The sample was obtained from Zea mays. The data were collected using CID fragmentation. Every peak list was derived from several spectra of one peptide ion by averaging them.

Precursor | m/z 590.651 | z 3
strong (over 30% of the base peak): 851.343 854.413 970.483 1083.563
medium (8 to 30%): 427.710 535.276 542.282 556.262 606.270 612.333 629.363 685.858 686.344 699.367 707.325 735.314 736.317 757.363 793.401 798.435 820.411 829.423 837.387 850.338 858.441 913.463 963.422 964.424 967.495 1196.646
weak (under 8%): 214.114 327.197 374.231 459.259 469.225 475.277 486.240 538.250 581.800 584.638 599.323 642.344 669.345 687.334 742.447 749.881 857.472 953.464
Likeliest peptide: IASQSSILGDVSHTNLK, probability 99%
Mods: none | Chemical formula: C75H128N22O27 | Calculated mass: 1768.9319 Da | Order not fixed by the main ion series: I1-A2, N15-K17
Assignments:
374.231,y3
469.225,b5-H2O
475.277,y4
542.282,y10++
556.262,b6-H2O
584.638,precursor-H2O+++
612.333,y5
642.344,y12++
669.345,b7-H2O
685.858,y13++
699.367,y6
749.881,y14++
793.401,y15++
798.435,y7
820.411,y16-NH3++
857.472,b9
913.463,y8
953.464,y9-NH3
970.483,y9
1083.563,y10
1196.646,y11